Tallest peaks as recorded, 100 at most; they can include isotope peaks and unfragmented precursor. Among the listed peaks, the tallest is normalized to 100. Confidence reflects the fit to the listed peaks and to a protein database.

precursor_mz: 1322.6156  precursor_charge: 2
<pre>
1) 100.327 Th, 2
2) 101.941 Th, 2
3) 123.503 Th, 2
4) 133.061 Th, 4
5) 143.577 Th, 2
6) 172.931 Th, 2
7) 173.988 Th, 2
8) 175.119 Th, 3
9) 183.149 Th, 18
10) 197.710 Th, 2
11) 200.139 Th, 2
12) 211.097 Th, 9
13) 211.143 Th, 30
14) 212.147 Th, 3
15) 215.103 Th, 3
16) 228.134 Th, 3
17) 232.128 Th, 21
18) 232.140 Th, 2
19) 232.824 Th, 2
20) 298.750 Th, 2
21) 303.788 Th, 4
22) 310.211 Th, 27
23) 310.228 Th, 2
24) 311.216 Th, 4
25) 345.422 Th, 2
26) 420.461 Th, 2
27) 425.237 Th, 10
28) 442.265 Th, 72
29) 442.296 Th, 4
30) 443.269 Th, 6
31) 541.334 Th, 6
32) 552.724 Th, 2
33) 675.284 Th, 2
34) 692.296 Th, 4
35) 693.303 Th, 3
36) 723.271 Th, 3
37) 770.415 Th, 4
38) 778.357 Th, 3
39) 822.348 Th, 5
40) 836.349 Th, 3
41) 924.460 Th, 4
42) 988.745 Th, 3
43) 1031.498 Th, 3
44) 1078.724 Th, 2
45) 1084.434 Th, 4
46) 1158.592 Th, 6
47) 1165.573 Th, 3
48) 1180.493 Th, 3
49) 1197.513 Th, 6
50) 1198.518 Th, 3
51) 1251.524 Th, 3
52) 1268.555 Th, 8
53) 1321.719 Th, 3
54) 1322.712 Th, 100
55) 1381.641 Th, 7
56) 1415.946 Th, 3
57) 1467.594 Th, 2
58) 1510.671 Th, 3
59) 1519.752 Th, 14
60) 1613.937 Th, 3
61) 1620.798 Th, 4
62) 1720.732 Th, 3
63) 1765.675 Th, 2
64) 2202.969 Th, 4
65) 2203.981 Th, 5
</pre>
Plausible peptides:
1) YDGGKGNDYNLAIESGC(cam)AFAVPIVN, 90%
PTMs: carbamidomethylation on C17 | Formula: C116H174N30O39S | Calculated mass: 2643.2275 Da | Precursor mass error: -4.1 ppm | Intensity explained: 54% | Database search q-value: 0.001 | Protein match: cathepsin X (LOC116298646, A0A6P8I3A7) | Neutral mass: 2643.217 Da
Annotation:
133.061,y1+
183.149,int PI-CO
200.139,int NL-CO
211.143,int PI
212.147,int PI iso1
215.103,y2-NH3+
228.134,int NL
232.128,y2+
310.211,int VPI
311.216,int VPI iso1
425.237,y4-NH3+
442.265,y4+
443.269,y4+ iso1
541.334,y5+
675.284,b7-NH3+
692.296,b7+
693.303,b7+ iso1
1084.434,b10+
1180.493,b11-NH3+
1197.513,b11+
1198.518,b11+ iso1
1251.524,b12-NH3+
1268.555,b12+
1381.641,b13+
1510.671,b14+
2202.969,b21+
2203.981,b21+ iso1

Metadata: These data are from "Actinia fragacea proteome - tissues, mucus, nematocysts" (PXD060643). The material is from Actinia fragacea. Proteins were digested with trypsin. Tandem mass spectra were obtained on Q Exactive HF.